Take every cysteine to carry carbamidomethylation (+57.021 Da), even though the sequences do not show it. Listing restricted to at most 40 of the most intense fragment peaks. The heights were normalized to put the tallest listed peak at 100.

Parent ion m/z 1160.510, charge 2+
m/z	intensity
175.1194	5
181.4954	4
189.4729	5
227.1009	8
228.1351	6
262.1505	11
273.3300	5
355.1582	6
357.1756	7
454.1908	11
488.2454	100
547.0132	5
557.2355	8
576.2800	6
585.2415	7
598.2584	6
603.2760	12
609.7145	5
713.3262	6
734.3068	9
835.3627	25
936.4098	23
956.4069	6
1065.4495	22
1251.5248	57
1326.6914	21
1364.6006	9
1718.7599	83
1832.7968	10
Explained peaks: y1 at 175.1194; internal-PE at 227.1009; b3 at 228.1351; y2 at 262.1505; internal-PEQ at 355.1582; b4 at 357.1756; y4 at 488.2454; b6-NH3 at 585.2415; y5 at 603.2760; y6 at 734.3068; y7 at 835.3627; y8 at 936.4098; b9 at 956.4069; y9 at 1065.4495; y10 at 1251.5248; y11 at 1364.6006; y14 at 1718.7599; b16 at 1832.7968
ID: GLGEMNPEQLWETTMDPESR
Match probability: 0.99
Not ruled out: n/a
PTMs: none
Molecular formula: C97H150N26O36S2
Share of listed intensity explained: 83%
Backbone bonds with an ion: 13 of 19
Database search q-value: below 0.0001
Protein's organism: Escherichia coli
Neutral mass: 2319.005 Da

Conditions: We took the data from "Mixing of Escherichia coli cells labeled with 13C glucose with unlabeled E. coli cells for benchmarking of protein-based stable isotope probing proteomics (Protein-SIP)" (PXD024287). Biological source: Escherichia coli. Sample details: strain: K-12; material: cell pellet; medium: M9 minimal medium with glucose. enzyme=trypsin. Peptides were fragmented with HCD and the spectra were recorded on Q Exactive Plus.